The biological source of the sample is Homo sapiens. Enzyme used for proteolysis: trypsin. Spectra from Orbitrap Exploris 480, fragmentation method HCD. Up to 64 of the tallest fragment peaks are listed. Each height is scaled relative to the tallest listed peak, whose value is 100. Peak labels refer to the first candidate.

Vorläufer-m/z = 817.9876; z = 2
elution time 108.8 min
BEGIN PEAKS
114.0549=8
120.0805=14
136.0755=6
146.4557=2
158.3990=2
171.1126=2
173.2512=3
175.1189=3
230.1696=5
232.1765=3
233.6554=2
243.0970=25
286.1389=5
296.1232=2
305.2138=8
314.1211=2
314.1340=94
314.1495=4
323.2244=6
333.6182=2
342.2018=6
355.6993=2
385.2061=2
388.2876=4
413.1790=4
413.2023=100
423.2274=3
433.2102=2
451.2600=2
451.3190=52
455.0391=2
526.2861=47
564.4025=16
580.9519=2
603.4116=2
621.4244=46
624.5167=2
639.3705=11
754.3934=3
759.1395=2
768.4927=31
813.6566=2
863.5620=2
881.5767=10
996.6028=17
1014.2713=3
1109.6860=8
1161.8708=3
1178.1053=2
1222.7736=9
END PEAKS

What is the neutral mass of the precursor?
Neutral mass = 2 × (m/z − 1.00728) = 1633.961 Da.

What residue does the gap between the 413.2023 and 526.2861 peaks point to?
The spacing comes out at 113.0838. That corresponds to leucine or isoleucine (L/I), residue mass 113.0841.

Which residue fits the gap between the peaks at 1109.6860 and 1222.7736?
Here the gap is 113.0876, a match for leucine or isoleucine (L/I) with its residue mass of 113.0841.

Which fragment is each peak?
b4 at 413.2023, b3 at 314.1340, y1 at 451.3190, b5 at 526.2861, y3 at 621.4244, y4 at 768.4927, b2 at 243.0970, y6 at 996.6028, y2 at 564.4025, imm. F at 120.0805, b6 at 639.3705, y5 at 881.5767, y8 at 1222.7736, y7 at 1109.6860, tag ion at 305.2138, b1 at 114.0549, int. LID at 342.2018, a3 at 286.1389, b7 at 754.3934, int. DLFG at 433.2102, int. AV at 171.1126, a4 at 385.2061, b3-H2O at 296.1232, y3-H2O at 603.4116

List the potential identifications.
#1 [+42.0106]-AEAVLIDLFGLK[+304.2071], 99%

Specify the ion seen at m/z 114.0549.
That's b1 at m/z 114.0549, in other words the first residue (A), charge 1+.